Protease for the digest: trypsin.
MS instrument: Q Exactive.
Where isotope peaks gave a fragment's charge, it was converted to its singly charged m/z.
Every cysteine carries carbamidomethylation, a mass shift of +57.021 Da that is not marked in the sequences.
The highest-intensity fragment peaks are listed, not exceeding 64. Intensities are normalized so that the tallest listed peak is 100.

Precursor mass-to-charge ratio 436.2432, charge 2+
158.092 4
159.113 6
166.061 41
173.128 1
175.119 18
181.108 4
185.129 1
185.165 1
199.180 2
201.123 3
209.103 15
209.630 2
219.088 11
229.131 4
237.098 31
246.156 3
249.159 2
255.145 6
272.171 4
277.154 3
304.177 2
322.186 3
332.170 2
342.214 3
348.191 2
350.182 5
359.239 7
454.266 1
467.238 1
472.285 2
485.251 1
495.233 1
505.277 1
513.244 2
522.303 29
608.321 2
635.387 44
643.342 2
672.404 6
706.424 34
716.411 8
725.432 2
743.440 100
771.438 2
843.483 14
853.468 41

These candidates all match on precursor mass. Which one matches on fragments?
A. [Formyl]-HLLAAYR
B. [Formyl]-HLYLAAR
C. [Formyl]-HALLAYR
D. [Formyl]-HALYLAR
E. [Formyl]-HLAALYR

Answer D: [Formyl]-HALYLAR. Per candidate, the matched b and y ions number 3 for A, 4 for B, 7 for C, 10 for D and 5 for E.

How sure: 90%
Annotated peaks: 175.119 (y1) | 246.156 (y2) | 359.239 (y3) | 522.303 (y4) | 635.387 (y5) | 706.424 (y6) | 166.061 (b1) | 237.098 (b2) | 350.182 (b3) | 513.244 (b4) | 158.092 (y1-17) | 229.131 (y2-17) | 342.214 (y3-17) | 505.277 (y4-17) | 219.088 (b2-18) | 332.170 (b3-18) | 495.233 (b4-18) | 608.321 (b5-18) | 209.103 (a2) | 322.186 (a3) | 485.251 (a4) | 185.129 (int. AL) | 249.159 (int. LY-28) | 277.154 (int. LY) | 348.191 (int. ALY)